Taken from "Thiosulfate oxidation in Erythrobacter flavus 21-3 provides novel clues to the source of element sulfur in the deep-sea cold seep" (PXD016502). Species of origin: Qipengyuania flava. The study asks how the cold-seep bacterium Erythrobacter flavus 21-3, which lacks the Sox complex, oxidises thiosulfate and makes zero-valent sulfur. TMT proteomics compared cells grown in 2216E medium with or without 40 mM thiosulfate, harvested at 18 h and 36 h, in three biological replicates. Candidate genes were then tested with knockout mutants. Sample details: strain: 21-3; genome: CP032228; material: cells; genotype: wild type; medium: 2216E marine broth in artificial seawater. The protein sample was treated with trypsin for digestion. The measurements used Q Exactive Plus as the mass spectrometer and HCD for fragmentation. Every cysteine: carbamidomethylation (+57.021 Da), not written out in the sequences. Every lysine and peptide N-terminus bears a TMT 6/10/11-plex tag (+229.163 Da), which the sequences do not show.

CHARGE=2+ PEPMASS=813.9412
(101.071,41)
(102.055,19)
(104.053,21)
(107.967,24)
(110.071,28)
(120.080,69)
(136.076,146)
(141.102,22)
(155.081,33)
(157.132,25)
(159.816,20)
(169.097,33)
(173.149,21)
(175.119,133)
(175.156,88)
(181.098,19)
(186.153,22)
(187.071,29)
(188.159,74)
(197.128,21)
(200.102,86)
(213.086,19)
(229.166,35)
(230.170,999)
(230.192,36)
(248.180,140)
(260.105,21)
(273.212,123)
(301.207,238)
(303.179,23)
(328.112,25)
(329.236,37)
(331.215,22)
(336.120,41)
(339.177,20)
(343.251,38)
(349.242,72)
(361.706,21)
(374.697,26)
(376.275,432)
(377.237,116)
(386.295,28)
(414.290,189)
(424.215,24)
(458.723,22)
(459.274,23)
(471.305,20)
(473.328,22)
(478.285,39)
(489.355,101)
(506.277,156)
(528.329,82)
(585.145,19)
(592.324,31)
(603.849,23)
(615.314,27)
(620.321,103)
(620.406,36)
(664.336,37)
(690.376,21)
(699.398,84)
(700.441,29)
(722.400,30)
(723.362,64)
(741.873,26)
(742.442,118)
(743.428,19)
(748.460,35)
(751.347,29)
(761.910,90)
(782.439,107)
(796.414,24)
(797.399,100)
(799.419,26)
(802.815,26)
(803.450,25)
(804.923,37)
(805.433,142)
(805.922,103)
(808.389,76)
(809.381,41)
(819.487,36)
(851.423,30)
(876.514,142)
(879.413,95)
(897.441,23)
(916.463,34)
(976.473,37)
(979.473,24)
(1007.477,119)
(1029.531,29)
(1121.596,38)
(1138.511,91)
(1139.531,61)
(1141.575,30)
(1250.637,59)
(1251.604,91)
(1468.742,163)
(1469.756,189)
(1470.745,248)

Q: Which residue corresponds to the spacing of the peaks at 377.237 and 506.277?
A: The spacing of 129.040 matches glutamate (E), whose residue mass is 129.043.

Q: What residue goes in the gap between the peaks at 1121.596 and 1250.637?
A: A gap of 129.041 fits glutamate (E), residue mass 129.043.

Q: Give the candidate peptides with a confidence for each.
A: FENMGAQMIK
Assignment confidence: very high
Could also be: -

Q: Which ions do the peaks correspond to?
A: 101.071 -> Imm-Q, 102.055 -> Imm-E, 104.053 -> Imm-M, 120.080 -> Imm-F, 230.170 -> tag ion, 260.105 -> int(MGA), 349.242 -> a1, 376.275 -> y1, 377.237 -> b1, 478.285 -> a2, 489.355 -> y2, 506.277 -> b2, 592.324 -> a3, 620.321 -> b3, 620.406 -> y3, 748.460 -> y4, 804.923 -> precursor-H2O(2+), 805.433 -> precursor-NH3(2+), 808.389 -> b5, 819.487 -> y5, 851.423 -> a6, 876.514 -> y6, 879.413 -> b6, 1007.477 -> b7, 1121.596 -> y8, 1138.511 -> b8, 1250.637 -> y9, 1251.604 -> b9

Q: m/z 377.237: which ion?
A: For m/z 377.237, the assignment is b1: the first residue (F), charge 1+.

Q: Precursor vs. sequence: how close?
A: The calculated m/z is 813.9410, so the error is +0.2 ppm.